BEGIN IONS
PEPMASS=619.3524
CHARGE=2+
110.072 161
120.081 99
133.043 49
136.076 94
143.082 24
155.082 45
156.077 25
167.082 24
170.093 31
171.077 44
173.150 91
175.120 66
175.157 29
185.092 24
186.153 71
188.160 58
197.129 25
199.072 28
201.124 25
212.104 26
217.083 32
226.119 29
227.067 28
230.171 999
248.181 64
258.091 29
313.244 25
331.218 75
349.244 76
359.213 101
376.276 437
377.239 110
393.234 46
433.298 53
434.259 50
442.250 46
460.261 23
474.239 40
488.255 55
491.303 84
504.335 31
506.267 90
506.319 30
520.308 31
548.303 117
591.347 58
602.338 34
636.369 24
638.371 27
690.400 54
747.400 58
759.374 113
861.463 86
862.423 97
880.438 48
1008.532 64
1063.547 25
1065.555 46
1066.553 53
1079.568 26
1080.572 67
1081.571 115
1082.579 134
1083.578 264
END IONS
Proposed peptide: (tmt)-FGNAQN(deam)K(tmt) (prob. 0.99)
Modifications: a TMT 6/10/11-plex tag on the N-terminus, deamidation on N6 and a TMT 6/10/11-plex tag on K7 | Chemical formula: C49[13C]8H90N12[15N]2O16 | Matched intensity: 45% | Backbone bonds with an ion: 5 of 6 | Residues whose order the peaks leave open: A4-Q5
Fragment ions: 230.171 [intact tag] | 376.276 [y1] | 548.303 [b3] | 377.239 [b1] | 120.081 [immonium F] | 862.423 [b6] | 861.463 [y6] | 491.303 [y2] | 349.244 [a1] | 747.400 [b5] | 690.400 [y4] | 434.259 [b2] | 520.308 [a3]

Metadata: Organism: Mus musculus.